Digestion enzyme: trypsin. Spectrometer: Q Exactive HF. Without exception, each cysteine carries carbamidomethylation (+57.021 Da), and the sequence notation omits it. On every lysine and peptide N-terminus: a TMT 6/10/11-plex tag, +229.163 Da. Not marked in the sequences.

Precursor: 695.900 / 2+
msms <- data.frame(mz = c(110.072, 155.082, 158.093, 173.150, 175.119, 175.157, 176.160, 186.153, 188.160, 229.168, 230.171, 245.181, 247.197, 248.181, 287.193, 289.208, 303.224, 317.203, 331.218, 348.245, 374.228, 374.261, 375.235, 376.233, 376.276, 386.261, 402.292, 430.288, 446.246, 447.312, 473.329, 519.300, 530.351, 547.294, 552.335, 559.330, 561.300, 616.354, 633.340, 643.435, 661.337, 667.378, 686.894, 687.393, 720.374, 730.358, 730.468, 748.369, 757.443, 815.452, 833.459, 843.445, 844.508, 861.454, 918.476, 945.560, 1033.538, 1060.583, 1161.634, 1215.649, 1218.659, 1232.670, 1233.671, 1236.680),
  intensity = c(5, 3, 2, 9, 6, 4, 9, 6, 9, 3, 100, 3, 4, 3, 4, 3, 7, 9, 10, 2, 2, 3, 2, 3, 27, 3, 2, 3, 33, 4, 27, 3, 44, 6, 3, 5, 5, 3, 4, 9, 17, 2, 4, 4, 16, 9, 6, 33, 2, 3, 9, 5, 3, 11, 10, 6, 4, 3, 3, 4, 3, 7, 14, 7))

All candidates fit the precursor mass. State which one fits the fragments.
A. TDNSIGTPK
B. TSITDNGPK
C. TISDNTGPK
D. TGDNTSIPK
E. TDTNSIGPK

E, sequence TDTNSIGPK.

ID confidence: confident, 99%
Annotated peaks:
mz,ion
155.08,int GP
230.17,tag ion
303.22,a1
331.22,b1
376.28,y1
446.25,b2
473.33,y2
519.30,a3
530.35,y3
547.29,b3
633.34,a4
643.44,y4
661.34,b4
686.89,parent-H2O++
687.39,parent-NH3++
720.37,a5
730.36,b5-H2O
730.47,y5
748.37,b5
833.46,a6
843.45,b6-H2O
844.51,y6
861.45,b6
918.48,b7
945.56,y7
1060.58,y8